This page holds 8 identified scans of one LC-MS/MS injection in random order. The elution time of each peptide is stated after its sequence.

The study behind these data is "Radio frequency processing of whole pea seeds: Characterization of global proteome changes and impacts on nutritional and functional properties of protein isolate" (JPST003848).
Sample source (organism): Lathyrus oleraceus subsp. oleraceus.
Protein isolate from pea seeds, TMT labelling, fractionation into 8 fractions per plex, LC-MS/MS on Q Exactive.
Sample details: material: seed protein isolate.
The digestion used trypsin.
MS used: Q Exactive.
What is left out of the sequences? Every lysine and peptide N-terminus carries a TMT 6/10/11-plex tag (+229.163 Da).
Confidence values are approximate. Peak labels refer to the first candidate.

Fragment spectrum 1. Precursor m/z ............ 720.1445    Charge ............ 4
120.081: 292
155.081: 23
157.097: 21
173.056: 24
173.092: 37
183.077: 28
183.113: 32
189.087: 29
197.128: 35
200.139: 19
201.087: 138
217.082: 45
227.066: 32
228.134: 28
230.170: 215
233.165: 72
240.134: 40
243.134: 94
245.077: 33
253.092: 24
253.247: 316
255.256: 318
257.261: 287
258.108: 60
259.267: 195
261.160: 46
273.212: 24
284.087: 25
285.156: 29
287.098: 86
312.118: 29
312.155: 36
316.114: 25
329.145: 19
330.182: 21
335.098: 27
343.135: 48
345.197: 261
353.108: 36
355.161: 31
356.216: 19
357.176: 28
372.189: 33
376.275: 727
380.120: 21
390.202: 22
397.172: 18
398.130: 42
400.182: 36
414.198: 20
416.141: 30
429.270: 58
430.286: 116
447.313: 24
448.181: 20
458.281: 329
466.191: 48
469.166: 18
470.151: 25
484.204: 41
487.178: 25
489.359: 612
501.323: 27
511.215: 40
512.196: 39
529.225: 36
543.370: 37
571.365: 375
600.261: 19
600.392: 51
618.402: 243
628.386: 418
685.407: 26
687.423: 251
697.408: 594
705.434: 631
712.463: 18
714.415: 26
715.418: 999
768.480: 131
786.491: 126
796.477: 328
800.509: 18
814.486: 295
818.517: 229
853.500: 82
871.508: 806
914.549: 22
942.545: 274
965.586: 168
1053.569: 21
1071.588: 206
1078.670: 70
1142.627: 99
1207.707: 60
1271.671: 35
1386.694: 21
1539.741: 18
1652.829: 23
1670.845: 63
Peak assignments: 376.275 = y1 +K | 489.359 = y2 +I | 618.402 = y3 +E | 705.434 = y4 +S | 818.517 = y5 +L | 965.586 = y6 +F | 1078.670 = y7 +L | 1207.707 = y8 +E | 345.197 = b1 +D | 458.281 = b2 +I | 571.365 = b3 +L | 628.386 = b4 +G | 715.418 = b5 +S | 814.486 = b6 +V | 871.508 = b7 +G | 942.545 = b8 +A | 1071.588 = b9 +E | 1142.627 = b10 +A | 1271.671 = b11 +E | 1386.694 = b12 +D | 1670.845 = b15 +GNI | 600.392 = y3-H2O | 687.423 = y4-H2O | 800.509 = y5-H2O | 697.408 = b5-H2O | 796.477 = b6-H2O | 853.500 = b7-H2O | 1053.569 = b9-H2O | 1539.741 = b14-H2O | 1652.829 = b15-H2O | 430.286 = a2 | 543.370 = a3 | 786.491 = a6 | 914.549 = a8 | 157.097 = VG internal | 173.056 = DG internal | 173.092 = AE-CO internal | 183.077 = AE-H2O internal | 189.087 = SE-CO internal | 200.139 = NI-CO internal | 201.087 = AE internal | 217.082 = SE internal | 227.066 = ED-H2O internal | 228.134 = NI internal | 233.165 = LF-CO internal | 243.134 = IE internal | 245.077 = ED internal | 258.108 = GAE internal | 261.160 = LF internal | 285.156 = GNI internal | 287.098 = DGN internal | 316.114 = AED internal | 329.145 = GAEA internal | 356.216 = IEL internal | 357.176 = NIE internal | 372.189 = ELF-H2O internal | 390.202 = ELF internal | 400.182 = DGNI internal | 414.198 = GNIE internal | 416.141 = EDGN internal | 120.081 = immonium F | 230.170 = cleaved tag
Proposed sequence: DILGSVGAEAEDGNIELFLSEIK
Confidence in the match: firm
Other candidates: n/a
RT: 97.3 min

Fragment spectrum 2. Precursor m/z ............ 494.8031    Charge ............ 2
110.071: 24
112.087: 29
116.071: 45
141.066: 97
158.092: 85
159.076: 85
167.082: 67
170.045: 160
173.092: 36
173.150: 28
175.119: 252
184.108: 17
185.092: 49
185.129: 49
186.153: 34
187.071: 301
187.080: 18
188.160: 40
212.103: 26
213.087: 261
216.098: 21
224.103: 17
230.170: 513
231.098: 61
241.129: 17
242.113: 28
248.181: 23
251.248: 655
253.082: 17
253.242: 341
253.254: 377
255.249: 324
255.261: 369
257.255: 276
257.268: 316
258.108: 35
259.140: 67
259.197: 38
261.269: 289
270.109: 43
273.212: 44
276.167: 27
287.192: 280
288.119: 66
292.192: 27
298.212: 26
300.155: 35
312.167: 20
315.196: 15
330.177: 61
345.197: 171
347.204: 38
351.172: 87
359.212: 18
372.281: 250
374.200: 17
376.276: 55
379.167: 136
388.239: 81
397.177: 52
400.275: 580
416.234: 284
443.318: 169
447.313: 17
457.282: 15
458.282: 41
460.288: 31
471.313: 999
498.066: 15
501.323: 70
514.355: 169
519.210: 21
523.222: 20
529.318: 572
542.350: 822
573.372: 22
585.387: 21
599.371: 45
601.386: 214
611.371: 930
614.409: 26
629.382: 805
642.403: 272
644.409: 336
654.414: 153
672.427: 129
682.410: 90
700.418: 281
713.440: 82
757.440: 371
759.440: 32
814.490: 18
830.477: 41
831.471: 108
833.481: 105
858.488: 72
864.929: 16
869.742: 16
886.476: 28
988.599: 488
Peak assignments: 175.119 = y1 +R | 276.167 = y2 +T | 347.204 = y3 +A | 460.288 = y4 +I | 573.372 = y5 +L | 287.192 = y5++ | 644.409 = y6 +A | 345.197 = b1 +D | 416.234 = b2 +A | 529.318 = b3 +L | 642.403 = b4 +I | 713.440 = b5 +A | 814.490 = b6 +T | 158.092 = y1-NH3 | 259.140 = y2-NH3 | 330.177 = y3-NH3 | 388.239 = a2 | 501.323 = a3 | 614.409 = a4 | 988.599 = precursor | 112.087 = immonium R-NH3 | 230.170 = cleaved tag
Proposed sequence: DALIATR
Confidence in the match: firm
Other candidates: n/a
RT: 35.3 min

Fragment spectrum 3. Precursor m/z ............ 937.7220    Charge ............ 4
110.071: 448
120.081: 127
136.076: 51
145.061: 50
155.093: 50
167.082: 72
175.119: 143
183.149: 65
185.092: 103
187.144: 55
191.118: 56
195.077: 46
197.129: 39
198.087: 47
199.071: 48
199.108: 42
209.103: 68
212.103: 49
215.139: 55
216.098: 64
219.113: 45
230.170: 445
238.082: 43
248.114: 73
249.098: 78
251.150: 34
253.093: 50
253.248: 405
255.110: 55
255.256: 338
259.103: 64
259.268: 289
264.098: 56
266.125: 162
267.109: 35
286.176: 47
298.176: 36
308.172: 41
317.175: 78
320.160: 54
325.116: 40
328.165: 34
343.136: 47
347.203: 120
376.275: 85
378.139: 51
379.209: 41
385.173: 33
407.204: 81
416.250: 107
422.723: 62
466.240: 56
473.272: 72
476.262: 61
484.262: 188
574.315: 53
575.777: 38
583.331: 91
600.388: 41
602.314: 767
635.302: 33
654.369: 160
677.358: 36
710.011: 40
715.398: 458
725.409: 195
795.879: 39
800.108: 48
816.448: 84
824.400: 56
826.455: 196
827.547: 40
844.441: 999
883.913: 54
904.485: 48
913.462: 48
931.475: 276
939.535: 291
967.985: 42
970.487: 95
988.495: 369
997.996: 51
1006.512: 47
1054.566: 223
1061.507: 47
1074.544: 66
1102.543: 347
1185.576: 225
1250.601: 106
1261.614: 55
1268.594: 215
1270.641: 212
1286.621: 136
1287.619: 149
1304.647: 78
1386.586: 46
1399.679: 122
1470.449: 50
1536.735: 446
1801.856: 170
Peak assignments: 175.119 = y1 +R | 347.203 = y3 +AT | 484.262 = y4 +H | 583.331 = y5 +V | 654.369 = y6 +A | 725.409 = y7 +A | 826.455 = y8 +T | 939.535 = y9 +L | 1054.566 = y10 +D | 1270.641 = y12 +TD | 1399.679 = y13 +E | 1536.735 = y14 +H | 1801.856 = y16 +HQ | 1006.512 = y18++ +PI | 416.250 = b1 +W | 473.272 = b2 +G | 602.314 = b3 +E | 715.398 = b4 +L | 844.441 = b5 +E | 931.475 = b6 +S | 988.495 = b7 +G | 1102.543 = b8 +N | 1304.647 = b10 +TT | 824.400 = y15-NH3++ | 997.996 = y18-NH3++ | 913.462 = b6-H2O | 970.487 = b7-H2O | 1185.576 = b9-H2O | 1286.621 = b10-H2O | 1287.619 = b10-NH3 | 574.315 = a3 | 816.448 = a5 | 1074.544 = a8 | 145.061 = SG internal | 187.144 = TI-CO internal | 191.118 = AF-CO internal | 197.129 = TI-H2O internal | 198.087 = NT-H2O internal | 199.108 = TP internal | 209.103 = HA internal | 215.139 = TI internal | 216.098 = NT internal | 219.113 = AF internal | 249.098 = HE-H2O internal | 251.150 = IH internal | 259.103 = SGN internal | 266.125 = HQ internal | 267.109 = HE internal | 286.176 = TIA internal | 308.172 = AVH internal | 320.160 = AFT internal | 379.209 = IHQ internal | 476.262 = PIHQ internal | 110.071 = immonium H | 120.081 = immonium F | 230.170 = cleaved tag
Proposed sequence: WGELESGNTTIAFTPIHQHETDDLTAAVHATR
Confidence in the match: firm
Other candidates: n/a
RT: 61.9 min

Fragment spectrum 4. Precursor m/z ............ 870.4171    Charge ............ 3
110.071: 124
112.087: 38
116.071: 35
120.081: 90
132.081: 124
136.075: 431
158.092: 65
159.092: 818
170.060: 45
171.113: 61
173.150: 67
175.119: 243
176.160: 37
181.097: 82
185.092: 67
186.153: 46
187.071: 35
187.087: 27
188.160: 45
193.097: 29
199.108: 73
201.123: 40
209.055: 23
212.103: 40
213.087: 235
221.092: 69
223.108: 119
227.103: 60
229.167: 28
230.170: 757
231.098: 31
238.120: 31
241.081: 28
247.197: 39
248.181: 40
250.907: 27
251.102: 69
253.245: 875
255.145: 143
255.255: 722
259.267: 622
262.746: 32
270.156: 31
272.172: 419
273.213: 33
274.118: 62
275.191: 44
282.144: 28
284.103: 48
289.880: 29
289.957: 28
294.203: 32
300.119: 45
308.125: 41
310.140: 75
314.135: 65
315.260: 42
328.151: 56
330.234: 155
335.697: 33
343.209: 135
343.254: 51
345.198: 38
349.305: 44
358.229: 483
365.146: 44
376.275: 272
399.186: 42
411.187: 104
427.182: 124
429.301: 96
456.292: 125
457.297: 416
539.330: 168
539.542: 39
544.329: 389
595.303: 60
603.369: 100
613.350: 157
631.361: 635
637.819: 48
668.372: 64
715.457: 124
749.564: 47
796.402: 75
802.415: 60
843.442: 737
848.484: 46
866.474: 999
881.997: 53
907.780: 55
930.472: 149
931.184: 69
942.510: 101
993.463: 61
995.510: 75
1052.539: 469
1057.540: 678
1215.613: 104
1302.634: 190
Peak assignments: 175.119 = y1 +R | 272.172 = y2 +P | 343.209 = y3 +A | 456.292 = y4 +L | 930.472 = y8 | 358.229 = b1 +Q | 457.297 = b2 +V | 544.329 = b3 +S | 631.361 = b4 +S | 843.442 = b6 +PD | 942.510 = b7 +V | 1057.540 = b8 +D | 158.092 = y1-NH3 | 255.145 = y2-NH3 | 539.330 = y5-CH4SO | 668.372 = y6-CH4SO | 866.474 = y8-CH4SO | 995.510 = y9-CH4SO | 1052.539 = y10-CH4SO | 1302.634 = y12-CH4SO | 613.350 = b4-H2O | 330.234 = a1 | 429.301 = a2 | 603.369 = a4 | 171.113 = PT-CO internal | 181.097 = PT-H2O internal | 185.092 = SP internal | 187.071 = GE internal | 193.097 = YG-CO internal | 199.108 = PT internal | 213.087 = PD internal | 221.092 = YG internal | 223.108 = SY-CO internal | 227.103 = EP internal | 231.098 = TE internal | 251.102 = SY internal | 274.118 = WS internal | 300.119 = SPD internal | 308.125 = SYG internal | 310.140 = EPT-H2O internal | 328.151 = EPT internal | 399.186 = SPDV internal | 427.182 = PDVD internal | 112.087 = immonium R-NH3 | 136.075 = immonium Y | 159.092 = immonium W | 230.170 = cleaved tag
Proposed sequence: QVSSPDVDWSYGEPTEM(ox)LAPR
Confidence in the match: firm
Other candidates: n/a
RT: 61.7 min

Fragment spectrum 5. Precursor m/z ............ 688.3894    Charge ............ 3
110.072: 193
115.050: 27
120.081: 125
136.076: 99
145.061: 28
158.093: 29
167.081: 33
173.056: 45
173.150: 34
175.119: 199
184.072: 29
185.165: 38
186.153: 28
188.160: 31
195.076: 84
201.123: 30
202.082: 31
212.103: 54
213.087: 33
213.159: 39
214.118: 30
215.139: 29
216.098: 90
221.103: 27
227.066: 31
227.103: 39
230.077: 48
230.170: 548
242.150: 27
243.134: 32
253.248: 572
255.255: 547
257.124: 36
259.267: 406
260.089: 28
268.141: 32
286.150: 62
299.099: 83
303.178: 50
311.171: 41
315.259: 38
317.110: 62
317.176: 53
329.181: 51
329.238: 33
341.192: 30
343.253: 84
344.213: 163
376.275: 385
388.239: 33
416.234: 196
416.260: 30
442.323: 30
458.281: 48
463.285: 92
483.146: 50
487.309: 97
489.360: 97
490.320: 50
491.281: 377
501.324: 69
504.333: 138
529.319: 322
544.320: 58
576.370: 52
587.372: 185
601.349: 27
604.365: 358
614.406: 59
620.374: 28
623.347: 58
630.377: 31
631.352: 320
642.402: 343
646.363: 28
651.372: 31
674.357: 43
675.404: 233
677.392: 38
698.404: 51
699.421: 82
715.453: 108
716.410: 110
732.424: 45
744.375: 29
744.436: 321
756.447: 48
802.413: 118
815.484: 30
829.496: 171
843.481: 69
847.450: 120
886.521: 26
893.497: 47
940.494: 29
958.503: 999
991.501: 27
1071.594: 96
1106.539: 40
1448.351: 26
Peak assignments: 376.275 = y1 +K | 504.333 = y2 +Q | 651.372 = y3 +M(ox) | 893.497 = y5 +LE | 416.234 = b2 +GE | 529.319 = b3 +L | 642.402 = b4 +I | 699.421 = b5 +G | 756.447 = b6 +G | 843.481 = b7 +S | 958.503 = b8 +D | 1071.594 = b9 +I | 487.309 = y2-NH3 | 587.372 = y3-CH4SO | 716.410 = y4-CH4SO | 829.496 = y5-CH4SO | 544.320 = y7-H2O++ | 674.357 = y10-NH3++ | 940.494 = b8-H2O | 388.239 = a2 | 501.324 = a3 | 614.406 = a4 | 815.484 = a7 | 184.072 = GGS-H2O internal | 202.082 = GGS internal | 260.089 = GSD internal | 317.110 = GGSD internal | 230.170 = cleaved tag
Proposed sequence: GELIGGSDIVLEM(ox)QK
Confidence in the match: firm
Other candidates: n/a
RT: 62.3 min

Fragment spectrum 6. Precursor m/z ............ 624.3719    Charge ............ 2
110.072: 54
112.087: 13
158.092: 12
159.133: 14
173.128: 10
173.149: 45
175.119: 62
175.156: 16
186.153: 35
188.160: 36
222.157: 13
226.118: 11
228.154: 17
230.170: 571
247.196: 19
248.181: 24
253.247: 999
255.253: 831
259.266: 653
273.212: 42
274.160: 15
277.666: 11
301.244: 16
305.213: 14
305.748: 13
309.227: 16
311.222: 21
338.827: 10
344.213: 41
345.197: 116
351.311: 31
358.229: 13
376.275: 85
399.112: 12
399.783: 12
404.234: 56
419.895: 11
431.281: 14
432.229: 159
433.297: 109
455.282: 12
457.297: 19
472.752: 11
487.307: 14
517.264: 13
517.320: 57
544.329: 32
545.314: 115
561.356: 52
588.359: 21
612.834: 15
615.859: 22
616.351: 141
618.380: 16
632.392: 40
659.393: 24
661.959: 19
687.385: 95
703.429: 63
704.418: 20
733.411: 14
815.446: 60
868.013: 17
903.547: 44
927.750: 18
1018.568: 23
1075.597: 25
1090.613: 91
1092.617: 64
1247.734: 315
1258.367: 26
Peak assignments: 376.275 = y1 +K | 433.297 = y2 +G | 561.356 = y3 +Q | 632.392 = y4 +A | 703.429 = y5 +A | 903.547 = y7 +SI | 345.197 = b1 +D | 432.229 = b2 +S | 545.314 = b3 +I | 616.351 = b4 +A | 687.385 = b5 +A | 815.446 = b6 +Q | 544.329 = y3-NH3 | 404.234 = a2 | 517.320 = a3 | 588.359 = a4 | 659.393 = a5 | 615.859 = precursor-NH3++ | 1247.734 = precursor | 230.170 = cleaved tag
Proposed sequence: DSIAAQGK
Confidence in the match: firm
Other candidates: n/a
RT: 30.9 min

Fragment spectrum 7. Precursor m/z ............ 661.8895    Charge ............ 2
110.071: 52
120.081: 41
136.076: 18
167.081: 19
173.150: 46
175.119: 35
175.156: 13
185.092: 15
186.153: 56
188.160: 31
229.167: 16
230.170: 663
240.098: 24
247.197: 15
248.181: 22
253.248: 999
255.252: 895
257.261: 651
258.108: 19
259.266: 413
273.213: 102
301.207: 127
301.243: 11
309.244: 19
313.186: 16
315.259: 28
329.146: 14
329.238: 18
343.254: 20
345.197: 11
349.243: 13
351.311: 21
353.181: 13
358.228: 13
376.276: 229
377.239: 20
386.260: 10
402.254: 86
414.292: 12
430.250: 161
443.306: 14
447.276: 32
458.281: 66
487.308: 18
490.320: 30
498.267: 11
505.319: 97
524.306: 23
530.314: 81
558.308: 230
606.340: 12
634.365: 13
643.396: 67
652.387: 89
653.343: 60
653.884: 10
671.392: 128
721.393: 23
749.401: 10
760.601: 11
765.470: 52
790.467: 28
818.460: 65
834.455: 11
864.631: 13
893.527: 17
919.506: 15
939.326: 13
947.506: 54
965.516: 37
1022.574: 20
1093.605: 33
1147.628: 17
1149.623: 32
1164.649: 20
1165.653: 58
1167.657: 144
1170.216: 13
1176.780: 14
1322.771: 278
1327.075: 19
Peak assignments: 376.276 = y1 +K | 505.319 = y2 +E | 652.387 = y3 +F | 765.470 = y4 +L | 893.527 = y5 +Q | 1022.574 = y6 +E | 301.207 = b1 +A | 430.250 = b2 +E | 558.308 = b3 +Q | 671.392 = b4 +L | 818.460 = b5 +F | 947.506 = b6 +E | 487.308 = y2-H2O | 273.213 = a1 | 402.254 = a2 | 530.314 = a3 | 643.396 = a4 | 790.467 = a5 | 919.506 = a6 | 1322.771 = precursor | 120.081 = immonium F | 230.170 = cleaved tag
Proposed sequence: AEQLFEK
Confidence in the match: firm
Other candidates: n/a
RT: 49.6 min

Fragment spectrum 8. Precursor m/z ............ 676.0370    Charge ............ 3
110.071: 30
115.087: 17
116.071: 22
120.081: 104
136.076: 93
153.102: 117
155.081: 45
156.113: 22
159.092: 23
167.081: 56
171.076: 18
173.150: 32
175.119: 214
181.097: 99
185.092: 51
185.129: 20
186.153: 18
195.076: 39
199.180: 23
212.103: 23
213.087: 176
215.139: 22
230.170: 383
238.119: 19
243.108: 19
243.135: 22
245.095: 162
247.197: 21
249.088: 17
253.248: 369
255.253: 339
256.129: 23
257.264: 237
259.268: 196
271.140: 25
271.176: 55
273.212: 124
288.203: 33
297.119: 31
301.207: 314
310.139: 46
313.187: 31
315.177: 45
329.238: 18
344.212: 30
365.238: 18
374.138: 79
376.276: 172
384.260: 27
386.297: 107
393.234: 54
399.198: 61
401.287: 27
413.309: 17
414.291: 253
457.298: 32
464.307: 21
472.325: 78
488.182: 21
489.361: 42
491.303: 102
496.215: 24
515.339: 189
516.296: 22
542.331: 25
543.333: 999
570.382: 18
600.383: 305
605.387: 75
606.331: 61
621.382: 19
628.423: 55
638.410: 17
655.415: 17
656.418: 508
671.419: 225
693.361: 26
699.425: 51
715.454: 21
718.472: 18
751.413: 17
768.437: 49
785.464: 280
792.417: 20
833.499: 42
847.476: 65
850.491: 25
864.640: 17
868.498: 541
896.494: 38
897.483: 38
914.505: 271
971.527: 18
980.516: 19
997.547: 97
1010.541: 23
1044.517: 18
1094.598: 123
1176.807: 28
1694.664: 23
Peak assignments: 175.119 = y1 +R | 288.203 = y2 +I | 401.287 = y3 +L | 472.325 = y4 +A | 600.383 = y6 +GA | 671.419 = y7 +A | 785.464 = y8 +N | 393.234 = y8++ | 914.505 = y9 +E | 301.207 = b1 +A | 414.291 = b2 +I | 543.333 = b3 +E | 656.418 = b4 +L | 868.498 = b6 +PD | 271.176 = y2-NH3 | 384.260 = y3-NH3 | 768.437 = y8-NH3 | 896.494 = y9-H2O | 897.483 = y9-NH3 | 997.547 = y10-CH4SO | 1044.517 = y10-NH3 | 1094.598 = y11-CH4SO | 638.410 = b4-H2O | 850.491 = b6-H2O | 273.212 = a1 | 386.297 = a2 | 515.339 = a3 | 628.423 = a4 | 185.092 = PD-CO internal | 185.129 = AL internal | 213.087 = PD internal | 215.139 = IE-CO internal | 243.108 = NAG internal | 243.135 = IE internal | 245.095 = PM(ox) internal | 271.140 = AGAA internal | 310.139 = PDP internal | 313.187 = GAAL internal | 374.138 = PM(ox)E internal | 488.182 = PM(ox)EN internal | 230.170 = cleaved tag
Proposed sequence: AIELPDPM(ox)ENAGAALIR
Confidence in the match: firm
Other candidates: n/a
RT: 67.3 min